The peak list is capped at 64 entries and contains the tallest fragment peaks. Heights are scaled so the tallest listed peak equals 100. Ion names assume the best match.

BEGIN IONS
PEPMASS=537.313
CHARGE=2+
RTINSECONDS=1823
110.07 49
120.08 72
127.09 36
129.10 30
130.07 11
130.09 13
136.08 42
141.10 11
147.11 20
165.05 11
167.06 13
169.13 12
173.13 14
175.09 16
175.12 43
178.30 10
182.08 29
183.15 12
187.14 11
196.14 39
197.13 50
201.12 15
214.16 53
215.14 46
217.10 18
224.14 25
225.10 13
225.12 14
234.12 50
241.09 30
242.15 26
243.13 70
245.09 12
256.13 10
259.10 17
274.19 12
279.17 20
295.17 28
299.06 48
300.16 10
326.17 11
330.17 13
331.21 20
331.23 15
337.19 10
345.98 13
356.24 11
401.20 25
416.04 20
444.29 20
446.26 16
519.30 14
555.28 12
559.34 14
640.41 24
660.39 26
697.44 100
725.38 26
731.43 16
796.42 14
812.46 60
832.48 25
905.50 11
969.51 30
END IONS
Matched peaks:
| m/z | ion |
|---|---|
| 147.11 | y1 +K |
| 331.23 | y3 +AI |
| 446.26 | y4 +D |
| 559.34 | y5 +L |
| 660.39 | y6 +T |
| 731.43 | y7 +A |
| 832.48 | y8 +T |
| 242.15 | b2 +QL |
| 129.10 | y1-H2O |
| 130.09 | y1-NH3 |
| 224.14 | b2-H2O |
| 225.12 | b2-NH3 |
| 326.17 | b3-NH3 |
| 725.38 | b7-H2O |
| 796.42 | b8-H2O |
| 214.16 | a2 |
Possible peptides:
#1 QLTATLDAIK, probability 99%
PTMs: none
Calculated mass: 1072.6128 Da
Matched intensity: 21%
Backbone bonds with an ion: 7 of 9
Protein's organism: Scylla paramamosain
Observed mass: 1072.611 Da
Apparently also in the isolation window: NFDGPVIGVR, charge 2, m/z 537.29; its peaks: y1 175.12, y2 274.19, y3 331.21, y4 444.29, y6 640.41, y7 697.44, y8 812.46

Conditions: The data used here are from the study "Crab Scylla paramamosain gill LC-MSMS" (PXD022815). Origin (species): Scylla paramamosain. The sample was digested using trypsin. Instrument: Orbitrap Fusion Lumos; fragmentation: HCD.